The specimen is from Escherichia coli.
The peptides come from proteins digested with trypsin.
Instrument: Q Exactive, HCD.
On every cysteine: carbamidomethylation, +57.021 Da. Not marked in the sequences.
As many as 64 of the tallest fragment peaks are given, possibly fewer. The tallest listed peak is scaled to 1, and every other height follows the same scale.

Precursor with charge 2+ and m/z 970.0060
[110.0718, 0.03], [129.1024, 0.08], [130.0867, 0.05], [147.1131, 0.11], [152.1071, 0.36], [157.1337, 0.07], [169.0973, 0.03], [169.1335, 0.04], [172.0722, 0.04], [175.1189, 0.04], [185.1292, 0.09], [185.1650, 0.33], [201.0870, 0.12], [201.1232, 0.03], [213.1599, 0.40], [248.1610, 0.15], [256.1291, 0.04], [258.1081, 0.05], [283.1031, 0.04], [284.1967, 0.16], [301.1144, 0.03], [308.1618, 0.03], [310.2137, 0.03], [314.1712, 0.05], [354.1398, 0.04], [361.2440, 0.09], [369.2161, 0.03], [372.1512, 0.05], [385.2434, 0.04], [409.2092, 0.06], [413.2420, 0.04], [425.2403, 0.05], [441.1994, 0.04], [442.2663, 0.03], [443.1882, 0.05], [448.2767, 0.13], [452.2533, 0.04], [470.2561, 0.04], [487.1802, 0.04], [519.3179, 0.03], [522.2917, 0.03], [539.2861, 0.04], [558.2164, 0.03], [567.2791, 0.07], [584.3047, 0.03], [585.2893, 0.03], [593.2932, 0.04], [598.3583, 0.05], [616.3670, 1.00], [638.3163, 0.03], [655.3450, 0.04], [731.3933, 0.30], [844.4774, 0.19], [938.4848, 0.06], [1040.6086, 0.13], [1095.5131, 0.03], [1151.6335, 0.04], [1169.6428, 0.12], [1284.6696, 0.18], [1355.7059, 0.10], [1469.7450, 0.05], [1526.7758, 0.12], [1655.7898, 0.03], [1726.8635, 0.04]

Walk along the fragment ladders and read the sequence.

The precursor at m/z 970.0060 with charge 2+ has a neutral mass of 1937.997 Da.

y ladder from the C-terminus, baseline water + proton = 19.018:
y1 147.1131: +128.0953 = K
y2 248.1610: +101.0479 = T
y3 361.2440: +113.0830 = L/I
y4 448.2767: +87.0327 = S
y5 519.3179: +71.0412 = A
y6 616.3670: +97.0491 = P
y7 731.3933: +115.0263 = D
y8 844.4774: +113.0841 = L/I
y 1040.6086: +196.1312 = perhaps P + V (order unknown)
y 1169.6428: +129.0342 = E
y 1284.6696: +115.0268 = D
y 1355.7059: +71.0363 = A
y 1469.7450: +114.0391 = N
y 1526.7758: +57.0308 = G
y 1726.8635: +200.0877 = perhaps A + E (order unknown)
From the final y ion to the whole peptide (MH+): 212.14 = perhaps L/I + V (order unknown)

b ladder, read from the N-terminal end, beginning with a proton (1.007):
b2 213.1599: +212.1526 = perhaps L/I + V (order unknown)
b3 284.1967: +71.0368 = A
b4 413.2420: +129.0453 = E
b5 470.2561: +57.0141 = G
b6 584.3047: +114.0486 = N
b7 655.3450: +71.0403 = A

These singly charged ions give only part of the sequence: [212.1526]AEGNADE[196.1312]LDPASLTK. Any L could be I.

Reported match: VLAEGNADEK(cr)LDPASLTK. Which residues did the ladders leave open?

VL accounts for the 212.1526 gap (calc. 212.152).
K(cr) accounts for the 196.1312 gap (calc. 196.121).
Whole peptide: calculated 1937.995 Da, measured 1937.997.

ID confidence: high, 99%
Explained peaks: 147.1131 is y1; 248.1610 is y2; 361.2440 is y3; 448.2767 is y4; 519.3179 is y5; 616.3670 is y6; 731.3933 is y7; 844.4774 is y8; 1040.6086 is y9; 1169.6428 is y10; 1284.6696 is y11; 1355.7059 is y12; 1469.7450 is y13; 1526.7758 is y14; 1726.8635 is y16; 213.1599 is b2; 284.1967 is b3; 413.2420 is b4; 470.2561 is b5; 584.3047 is b6; 655.3450 is b7; 129.1024 is y1-H2O; 130.0867 is y1-NH3; 598.3583 is y6-H2O; 1151.6335 is y10-H2O; 452.2533 is b5-H2O; 567.2791 is b6-NH3; 638.3163 is b7-NH3; 185.1650 is a2; 385.2434 is a4; 442.2663 is a5; 157.1337 is LA-CO internal; 169.0973 is PA internal; 172.0722 is GN internal; 185.1292 is LA internal; 201.0870 is AE internal; 201.1232 is SL internal; 256.1291 is PAS internal; 258.1081 is AEG internal; 283.1031 is EGN-H2O internal; 301.1144 is EGN internal; 310.2137 is K(cr)L internal; 314.1712 is LAE internal; 369.2161 is PASL internal; 372.1512 is AEGN internal; 425.2403 is K(cr)LD internal; 441.1994 is DEK(cr) internal; 522.2917 is K(cr)LDP internal